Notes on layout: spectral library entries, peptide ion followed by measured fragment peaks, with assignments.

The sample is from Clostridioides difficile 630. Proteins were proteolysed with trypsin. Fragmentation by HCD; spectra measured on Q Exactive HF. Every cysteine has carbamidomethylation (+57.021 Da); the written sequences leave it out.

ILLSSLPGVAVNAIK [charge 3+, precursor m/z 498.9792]
615.385: 100% [y6]
868.529: 81% [y9]
434.765: 80% [y9^2]
199.180: 79% [a2]
771.476: 62% [y8]
227.175: 59% [b2]
270.144: 57%
383.228: 42%
544.345: 39% [y5]
155.081: 37% [PG internal]
305.983: 34%
356.194: 30% [AVNA internal]
129.102: 30% [y1-18]
496.314: 30% [b5-18]
445.277: 29% [y4]
285.156: 27% [AVN internal]
252.134: 26%
714.453: 25% [y7]
296.197: 23%
401.239: 21% [LLSS internal]
147.113: 21% [y1]
212.175: 14%
254.149: 13% [PGV internal]
365.218: 12%
325.188: 12% [PGVA internal]
478.301: 12%
514.322: 11% [b5]
226.156: 11%
130.086: 11% [y1-17]
260.197: 10% [y2]
143.118: 10%
409.279: 10% [b4-18]
486.329: 9% [a5]
201.123: 9% [LS internal]
609.330: 9%
424.254: 8% [PGVAV internal]
120.081: 7%
849.944: 7%
173.777: 7%
469.283: 7%
441.287: 7%
234.832: 7%
724.092: 6%
196.337: 6%
105.989: 6%
145.403: 6%
Match probability: 0.99

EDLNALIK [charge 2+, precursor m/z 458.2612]
147.113: 100% [y1]
173.129: 94%
716.391: 80%
601.352: 74%
260.197: 74% [y2]
130.086: 73% [y1-17]
558.362: 71% [y5]
299.171: 70% [LNA internal]
525.232: 70% [b5-18]
129.103: 59% [y1-18]
143.118: 46%
444.318: 45% [y4]
181.061: 40%
214.119: 35%
199.072: 34%
228.134: 31%
671.444: 31% [y6]
201.123: 28%
541.338: 28% [y5-17]
373.280: 26% [y3]
227.066: 24% [b2-18]
569.330: 22%
454.195: 22% [b4-18]
301.177: 22%
175.119: 21%
144.102: 20%
342.697: 19%
412.255: 18% [LNAL internal]
516.335: 18%
245.078: 17% [b2]
504.294: 17%
305.980: 17%
745.457: 17%
488.286: 17%
199.181: 16%
388.200: 16%
136.076: 16%
409.172: 16%
186.088: 15%
183.113: 14%
515.332: 14%
702.404: 13%
217.083: 13% [a2]
102.056: 8% [a1]
294.145: 8%
157.134: 8%
185.129: 8%
340.150: 8% [b3-18]
158.093: 7%
169.097: 7%
271.176: 7%
120.081: 7%
399.715: 7%
593.292: 7%
744.435: 7%
155.082: 6%
816.441: 6%
242.187: 6% [y2-18]
157.097: 6%
128.108: 6%
414.197: 6% [DLNA internal]
688.426: 6%
197.093: 5%
336.224: 5% [y6^2]
155.118: 5%
786.486: 5%
672.428: 5%
759.436: 5%
215.140: 5%
129.066: 5%
654.417: 5% [y6-17]
249.160: 5%
229.118: 5%
187.144: 5%
658.368: 5%
316.151: 4%
312.158: 4%
384.261: 4%
356.695: 4%
462.203: 4%
169.133: 4%
141.103: 4%
698.384: 4%
216.100: 4%
200.140: 4%
173.093: 4%
127.087: 4%
148.086: 4%
358.163: 4% [b3]
395.229: 4%
514.279: 4%
367.234: 4%
211.108: 4%
479.219: 3%
272.174: 3%
191.194: 3%
197.129: 3%
434.795: 3%
168.113: 3%
Match probability: 0.99

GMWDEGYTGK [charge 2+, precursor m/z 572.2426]
159.092: 100% [immonium W]
113.071: 82%
529.347: 69%
136.076: 64% [immonium Y]
769.337: 48% [y7]
642.395: 45%
555.326: 41%
955.414: 34% [y8]
120.081: 33%
305.183: 31% [y3]
161.075: 30% [a2]
654.310: 29% [y6]
129.103: 27% [y1-18]
525.268: 23% [y5]
204.135: 21% [y2]
147.113: 20% [y1]
285.088: 17%
170.061: 17%
310.177: 16%
469.698: 15% [y8-17^2]
286.151: 15%
130.087: 15% [y1-17]
175.121: 12%
270.181: 12%
991.526: 12%
763.324: 12%
636.298: 11% [y6-18]
753.403: 11%
102.055: 10% [immonium E]
247.108: 10%
130.066: 10%
771.440: 10%
302.114: 9%
185.093: 8%
193.097: 8%
274.119: 8%
235.108: 8%
399.235: 8%
132.081: 8%
321.701: 8%
157.097: 7%
514.300: 7%
127.087: 7%
189.069: 6% [b2]
187.087: 6%
263.103: 6%
158.093: 6%
202.085: 6%
457.246: 5%
341.220: 5%
628.297: 5%
264.134: 5%
468.246: 5% [y4]
203.103: 5%
1120.569: 5%
211.256: 5%
590.329: 5%
909.485: 4%
751.335: 4%
377.218: 4%
186.124: 4% [y2-18]
559.251: 4%
101.071: 4%
623.242: 4%
551.776: 4%
545.340: 4%
992.513: 4%
221.093: 4%
938.392: 4% [y8-17]
287.170: 4% [y3-18]
996.528: 3%
143.082: 3%
322.142: 3% [GYT internal]
215.115: 2%
259.108: 2%
288.119: 2%
611.310: 2%
496.271: 2%
934.499: 2%
246.122: 2%
143.094: 2%
769.491: 2%
110.072: 2%
265.117: 2%
465.169: 2%
245.076: 2%
460.694: 2%
555.245: 2%
741.386: 2%
141.066: 2%
898.417: 2%
432.261: 2%
433.171: 2%
159.104: 2%
937.413: 2% [y8-18]
471.151: 2%
293.114: 2%
415.166: 2%
213.087: 2%
136.086: 2%
Match probability: 0.99

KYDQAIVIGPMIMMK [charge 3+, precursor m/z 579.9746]
129.102: 100% [y1-18]
136.076: 86% [immonium Y]
719.366: 79% [b6]
807.387: 71% [y7]
606.290: 71% [b5]
818.444: 70% [b7]
143.118: 70%
120.081: 54%
750.368: 51% [y6]
256.201: 49%
874.550: 47%
226.120: 45%
199.181: 45%
147.113: 42% [y1]
211.820: 40%
920.481: 24% [y8]
375.687: 24% [y6^2]
185.166: 21%
409.194: 21% [y3]
522.280: 20% [y4]
342.185: 20% [PMI internal]
653.318: 18% [y5]
229.101: 17% [PM internal]
460.252: 15%
476.006: 15%
552.322: 15%
169.134: 15%
130.086: 15% [y1-17]
201.124: 14%
127.087: 13%
749.837: 13%
562.397: 13%
530.250: 13%
305.987: 13%
101.071: 11% [immonium Q]
215.139: 10%
169.500: 10%
213.162: 10%
Match probability: 0.99